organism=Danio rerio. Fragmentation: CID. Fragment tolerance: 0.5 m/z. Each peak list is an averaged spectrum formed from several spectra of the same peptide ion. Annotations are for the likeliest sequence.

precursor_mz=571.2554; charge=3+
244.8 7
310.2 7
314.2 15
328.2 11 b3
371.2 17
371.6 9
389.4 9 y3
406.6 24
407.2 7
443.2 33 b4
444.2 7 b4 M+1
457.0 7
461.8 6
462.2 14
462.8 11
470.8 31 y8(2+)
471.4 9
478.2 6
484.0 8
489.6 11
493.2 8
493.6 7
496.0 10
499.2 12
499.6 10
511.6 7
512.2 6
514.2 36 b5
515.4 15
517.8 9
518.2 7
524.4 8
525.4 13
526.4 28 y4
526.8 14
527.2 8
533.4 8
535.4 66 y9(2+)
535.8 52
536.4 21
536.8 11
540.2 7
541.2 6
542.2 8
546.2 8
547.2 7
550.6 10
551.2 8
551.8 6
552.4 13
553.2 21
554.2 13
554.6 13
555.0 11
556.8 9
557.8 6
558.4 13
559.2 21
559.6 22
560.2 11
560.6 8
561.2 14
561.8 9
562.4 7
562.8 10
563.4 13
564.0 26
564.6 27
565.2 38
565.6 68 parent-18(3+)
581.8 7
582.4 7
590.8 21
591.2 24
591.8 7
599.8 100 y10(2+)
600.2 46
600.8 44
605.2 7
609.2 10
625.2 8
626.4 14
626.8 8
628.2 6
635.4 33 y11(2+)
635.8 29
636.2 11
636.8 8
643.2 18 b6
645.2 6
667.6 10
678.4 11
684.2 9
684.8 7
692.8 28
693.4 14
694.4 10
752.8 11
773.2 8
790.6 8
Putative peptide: Q(-17.03)SEDAEEQANTHLTR
Chance of being right: 99%
PTMs: cyclisation to pyroglutamate on Q1; Formula: C68H106N22O30; Intensity explained: 28%; Bonds covered: 7 of 14